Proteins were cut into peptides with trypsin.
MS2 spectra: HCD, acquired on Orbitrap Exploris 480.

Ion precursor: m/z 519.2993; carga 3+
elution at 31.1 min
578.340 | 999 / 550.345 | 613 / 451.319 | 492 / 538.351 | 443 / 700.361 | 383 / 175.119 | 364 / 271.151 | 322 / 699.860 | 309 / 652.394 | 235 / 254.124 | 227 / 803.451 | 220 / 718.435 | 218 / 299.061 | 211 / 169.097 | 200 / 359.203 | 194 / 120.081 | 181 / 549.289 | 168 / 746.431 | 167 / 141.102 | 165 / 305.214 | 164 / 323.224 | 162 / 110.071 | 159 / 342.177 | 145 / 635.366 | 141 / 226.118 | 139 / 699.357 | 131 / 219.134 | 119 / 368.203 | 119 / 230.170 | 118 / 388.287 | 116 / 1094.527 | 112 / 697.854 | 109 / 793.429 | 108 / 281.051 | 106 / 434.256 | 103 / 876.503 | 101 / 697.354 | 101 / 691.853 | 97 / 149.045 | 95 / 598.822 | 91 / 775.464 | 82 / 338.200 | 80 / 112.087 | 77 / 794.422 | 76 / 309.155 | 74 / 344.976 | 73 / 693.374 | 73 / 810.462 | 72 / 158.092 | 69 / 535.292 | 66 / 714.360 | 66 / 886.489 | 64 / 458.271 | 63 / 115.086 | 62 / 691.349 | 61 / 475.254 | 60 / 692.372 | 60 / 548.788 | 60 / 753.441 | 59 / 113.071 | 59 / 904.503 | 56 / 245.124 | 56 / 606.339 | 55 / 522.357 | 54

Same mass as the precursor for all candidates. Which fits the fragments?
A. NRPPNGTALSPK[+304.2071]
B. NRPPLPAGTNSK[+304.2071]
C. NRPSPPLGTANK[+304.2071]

B, that is, NRPPLPAGTNSK[+304.2071].

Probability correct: 0.99
Fragment annotation:
mz,ion
578.340,b5
550.345,a5
451.319,y1
538.351,y2
271.151,b2
652.394,y3
254.124,b2-NH3
803.451,b8
718.435,a7
746.431,b7
305.214,cleaved tag
635.366,y3-NH3
226.118,internal PAG
368.203,b3
793.429,y5-NH3
876.503,a9
338.200,b6++
112.087,Imm-R-NH3
810.462,y5
886.489,b9-H2O
753.441,y4
904.503,b9